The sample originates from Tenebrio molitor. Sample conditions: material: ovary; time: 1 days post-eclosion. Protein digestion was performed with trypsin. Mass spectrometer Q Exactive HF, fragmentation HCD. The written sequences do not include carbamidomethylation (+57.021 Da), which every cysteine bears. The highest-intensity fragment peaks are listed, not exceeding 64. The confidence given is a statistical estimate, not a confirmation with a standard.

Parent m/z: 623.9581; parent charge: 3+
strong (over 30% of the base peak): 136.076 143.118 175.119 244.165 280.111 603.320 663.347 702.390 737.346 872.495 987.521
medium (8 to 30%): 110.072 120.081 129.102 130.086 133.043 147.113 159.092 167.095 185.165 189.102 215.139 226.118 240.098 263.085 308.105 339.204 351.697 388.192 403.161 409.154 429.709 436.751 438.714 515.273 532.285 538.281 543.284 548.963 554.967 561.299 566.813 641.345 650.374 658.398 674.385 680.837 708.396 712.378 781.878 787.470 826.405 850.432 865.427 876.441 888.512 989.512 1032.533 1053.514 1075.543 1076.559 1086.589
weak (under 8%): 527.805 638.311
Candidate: CFTTNCVDGIVANKDR (0.99)
Formula: C76H124N24O27S2; Error: +0.8 ppm; Explained intensity: 33%; Bonds covered: 10 of 15; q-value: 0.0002; Protein match: Arginase (GEV33_009950, A0A8J6HE41); Location: 416-431
Ions assigned:
175.119	y1 +R
532.285	y4 +NKD
603.320	y5 +A
702.390	y6 +V
351.697	y6²⁺
872.495	y8 +GI
436.751	y8²⁺
987.521	y9 +D
1086.589	y10 +V
680.837	y12²⁺ +NC
781.878	y14²⁺ +TT
308.105	b2 +CF
409.154	b3 +T
133.043	a1
280.111	a2
120.081	imm. F